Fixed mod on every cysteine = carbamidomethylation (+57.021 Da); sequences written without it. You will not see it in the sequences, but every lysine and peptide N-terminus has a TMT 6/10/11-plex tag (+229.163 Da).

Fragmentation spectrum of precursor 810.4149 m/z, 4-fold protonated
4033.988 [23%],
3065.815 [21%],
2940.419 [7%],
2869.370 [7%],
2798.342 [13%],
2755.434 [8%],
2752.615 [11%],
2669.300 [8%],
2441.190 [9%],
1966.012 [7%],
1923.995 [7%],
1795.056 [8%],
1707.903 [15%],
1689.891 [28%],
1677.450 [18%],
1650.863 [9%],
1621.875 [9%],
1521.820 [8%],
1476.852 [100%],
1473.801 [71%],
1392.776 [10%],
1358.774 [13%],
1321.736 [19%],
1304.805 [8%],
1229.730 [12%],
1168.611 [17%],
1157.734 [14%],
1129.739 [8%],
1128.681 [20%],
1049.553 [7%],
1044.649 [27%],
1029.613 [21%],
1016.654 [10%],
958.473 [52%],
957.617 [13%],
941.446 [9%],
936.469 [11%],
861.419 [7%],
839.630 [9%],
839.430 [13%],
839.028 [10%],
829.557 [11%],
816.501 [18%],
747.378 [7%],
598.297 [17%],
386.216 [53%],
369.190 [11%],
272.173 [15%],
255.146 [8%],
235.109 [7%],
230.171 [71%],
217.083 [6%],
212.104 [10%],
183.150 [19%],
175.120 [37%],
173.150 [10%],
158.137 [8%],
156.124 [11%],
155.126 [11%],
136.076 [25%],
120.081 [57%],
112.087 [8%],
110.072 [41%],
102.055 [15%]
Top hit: NKDVNVTEDFSFSEPLPNTTNQQR
Certainty: near certain
Could also be: none close
Modifications: only the fixed ones; Precursor mass error: -0.1 ppm; Bonds covered: 12 of 23; Protein match: RecQ-like DNA helicase BLM (BLM, P54132); Protein positions: 62-85; Protein's organism: Homo sapiens; Stretches of unproven order: N1-D3, V4-N5, F10-S11, F12-E14, P15-L16, T19-Q23
Fragment assignments: 175.120 y1, 747.378 y6, 861.419 y7, 958.473 y8, 1168.611 y10, 816.501 b3, 1029.613 b5, 1128.681 b6, 1229.730 b7, 1358.774 b8, 1473.801 b9, 1707.903 b11, 941.446 y8-NH3, 1689.891 b11-H2O, 1923.995 b13-H2O, 102.055 E immonium, 112.087 R-NH3 immonium, 120.081 F immonium, 230.171 tag ion

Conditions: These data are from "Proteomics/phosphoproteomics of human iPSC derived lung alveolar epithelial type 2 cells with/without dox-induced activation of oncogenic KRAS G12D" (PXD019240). The sample was prepared from Homo sapiens. Recorded for this sample: strain: iPSC line with NKX2-1 GFP and SFTPC tdTomato reporters; material: iPSC-derived alveolar epithelial type 2 cells; genotype: doxycycline-inducible KRAS G12D in AAVS1; extract: whole proteome; tmt mix: doxycycline vs vehicle. Enzyme: trypsin. Instrument of acquisition: Q Exactive HF-X. Note that fragments of known charge are reported as if singly charged.